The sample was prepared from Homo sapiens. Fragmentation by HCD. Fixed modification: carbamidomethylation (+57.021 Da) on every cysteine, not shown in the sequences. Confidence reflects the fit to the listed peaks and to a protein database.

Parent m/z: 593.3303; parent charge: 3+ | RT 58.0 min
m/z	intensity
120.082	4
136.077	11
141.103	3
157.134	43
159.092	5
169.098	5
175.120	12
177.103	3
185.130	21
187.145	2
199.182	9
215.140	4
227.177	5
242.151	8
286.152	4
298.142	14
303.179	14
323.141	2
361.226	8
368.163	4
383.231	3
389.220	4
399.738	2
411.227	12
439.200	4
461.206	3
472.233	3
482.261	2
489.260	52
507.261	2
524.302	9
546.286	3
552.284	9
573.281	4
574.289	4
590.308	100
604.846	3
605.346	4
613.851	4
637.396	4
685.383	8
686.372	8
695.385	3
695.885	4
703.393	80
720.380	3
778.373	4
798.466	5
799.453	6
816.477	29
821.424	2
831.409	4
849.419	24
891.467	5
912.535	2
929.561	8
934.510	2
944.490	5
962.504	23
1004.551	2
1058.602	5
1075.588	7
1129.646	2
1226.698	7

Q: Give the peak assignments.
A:
175.120: y(1)
303.179: y(2)
489.260: y(3)
590.308: y(4)
703.393: y(5)
816.477: y(6)
929.561: y(7)
1058.602: y(8)
1129.646: y(9)
1226.698: y(10)
613.851: y(10)(2+)
695.385: y(11)(2+)
185.130: b(2)
242.151: b(3)
389.220: b(4)
552.284: b(5)
720.380: b(7)
849.419: b(8)
962.504: b(9)
1075.588: b(10)
286.152: y(2)-NH3
472.233: y(3)-NH3
573.281: y(4)-NH3
685.383: y(5)-H2O
686.372: y(5)-NH3
798.466: y(6)-H2O
799.453: y(6)-NH3
399.738: y(6)-H2O(2+)
912.535: y(7)-NH3
604.846: y(10)-H2O(2+)
831.409: b(8)-H2O
944.490: b(9)-H2O
157.134: a(2)
361.226: a(4)
821.424: a(8)
934.510: a(9)
141.103: int(PA-CO)
169.098: int(PA)
187.145: int(LT-CO)
199.182: int(II-CO)
215.140: int(LT)
227.177: int(II)
298.142: int(PAE)
368.163: int(GFY)
411.227: int(PAEI)
461.206: int(YPAE)
637.396: int(PAEIIL)
120.082: immonium F
136.077: immonium Y
159.092: immonium W
605.346: y(10)-H2O(2+) M+1
695.885: y(11)(2+) M+1

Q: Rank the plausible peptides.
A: ALGFYPAEIILTWQR (confidence 99%)

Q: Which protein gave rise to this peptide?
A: HLA class I histocompatibility antigen, alpha chain G (HLA-G, P17693), residues 229 to 243.